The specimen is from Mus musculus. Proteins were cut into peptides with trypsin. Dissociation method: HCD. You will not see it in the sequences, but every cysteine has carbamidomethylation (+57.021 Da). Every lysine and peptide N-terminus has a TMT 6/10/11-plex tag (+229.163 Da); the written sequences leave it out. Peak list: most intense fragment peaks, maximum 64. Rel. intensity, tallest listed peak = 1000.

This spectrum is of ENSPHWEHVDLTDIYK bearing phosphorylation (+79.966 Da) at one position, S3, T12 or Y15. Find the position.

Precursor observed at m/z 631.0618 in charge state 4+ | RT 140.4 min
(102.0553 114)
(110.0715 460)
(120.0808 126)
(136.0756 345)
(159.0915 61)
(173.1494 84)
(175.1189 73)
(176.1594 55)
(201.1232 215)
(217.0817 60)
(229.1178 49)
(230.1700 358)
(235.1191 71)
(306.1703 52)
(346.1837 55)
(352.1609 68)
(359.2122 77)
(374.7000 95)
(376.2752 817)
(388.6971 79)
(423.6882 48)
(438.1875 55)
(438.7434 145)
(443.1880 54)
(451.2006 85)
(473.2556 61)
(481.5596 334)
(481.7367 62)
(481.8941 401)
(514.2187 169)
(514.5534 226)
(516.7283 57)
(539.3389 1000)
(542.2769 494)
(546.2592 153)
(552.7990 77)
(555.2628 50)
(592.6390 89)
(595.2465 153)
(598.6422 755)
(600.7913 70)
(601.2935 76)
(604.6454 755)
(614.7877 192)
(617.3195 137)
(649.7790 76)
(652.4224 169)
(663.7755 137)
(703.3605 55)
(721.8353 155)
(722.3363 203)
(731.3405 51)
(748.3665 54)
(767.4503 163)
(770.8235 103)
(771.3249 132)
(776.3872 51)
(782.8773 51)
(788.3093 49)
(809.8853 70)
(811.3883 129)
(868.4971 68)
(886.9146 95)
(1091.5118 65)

Localized to S3: ENS[Phospho]PHWEHVDLTDIYK. Fits S3, not T12: b10+++ at 514.2187, b7++ at 595.2465 and b8++ at 663.7755. S3, not Y15, is consistent with b10+++ at 514.2187, y2 at 539.3389 and y3 at 652.4224.

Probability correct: 99%
Matched peaks: 376.28 y1, 539.34 y2, 652.42 y3, 767.45 y4, 868.50 y5, 359.21 b1, 473.26 b2, 595.25 b7++, 663.78 b8++, 770.82 b10++, 514.22 b10+++, 542.28 b3-H3PO4, 776.39 b5-H3PO4, 388.70 b5-H3PO4++, 481.74 b6-H3PO4++, 1091.51 b7-H3PO4, 546.26 b7-H3PO4++, 614.79 b8-H3PO4++, 721.84 b10-H3PO4++, 201.12 internal DL-CO, 217.08 internal TD, 229.12 internal DL, 235.12 internal PH, 352.16 internal HVD, 102.06 immonium E, 110.07 immonium H, 136.08 immonium Y, 159.09 immonium W, 230.17 intact tag, 514.55 b10+++ M+1, 722.34 b10-H3PO4++ M+1, 771.32 b10++ M+1